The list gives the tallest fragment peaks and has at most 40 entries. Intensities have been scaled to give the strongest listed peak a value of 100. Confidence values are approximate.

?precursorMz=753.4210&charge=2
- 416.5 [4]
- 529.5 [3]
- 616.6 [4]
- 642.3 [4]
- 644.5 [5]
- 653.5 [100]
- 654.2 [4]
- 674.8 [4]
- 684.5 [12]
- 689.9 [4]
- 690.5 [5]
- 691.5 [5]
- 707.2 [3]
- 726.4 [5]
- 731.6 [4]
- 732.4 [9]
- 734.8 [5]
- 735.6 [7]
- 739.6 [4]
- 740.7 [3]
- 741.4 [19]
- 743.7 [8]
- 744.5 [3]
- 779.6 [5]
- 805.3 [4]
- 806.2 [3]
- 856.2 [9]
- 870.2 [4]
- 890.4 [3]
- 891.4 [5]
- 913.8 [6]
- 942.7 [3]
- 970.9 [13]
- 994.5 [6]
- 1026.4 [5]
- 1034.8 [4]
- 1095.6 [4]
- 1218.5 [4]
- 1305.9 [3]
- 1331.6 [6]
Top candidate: SIPLTSQYSLQIR
Probability: 99%
Modified residues: none; Formula: C67H112N18O21; Matched intensity: 43%; Cleavages seen: 8 of 12; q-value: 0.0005; Measured neutral mass: 1504.827 Da; Residues whose order the peaks leave open: S1-I2, P3-L4, S6-Q7, Y8-S9
Assignments:
- 416.5: y3
- 529.5: y4
- 653.5: y11^2+
- 779.6: y6
- 994.5: y8
- 1095.6: y9
- 1218.5: b11
- 1305.9: y11
- 1331.6: b12

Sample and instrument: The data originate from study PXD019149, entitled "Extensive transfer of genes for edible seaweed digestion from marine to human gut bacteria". Species sampled: Bacteroides thetaiotaomicron. Sample conditions: strain: 3731. Protease for the digest: trypsin. These are CID spectra acquired on LTQ Orbitrap Classic. MS2 resolution: low (0.5 m/z tolerance).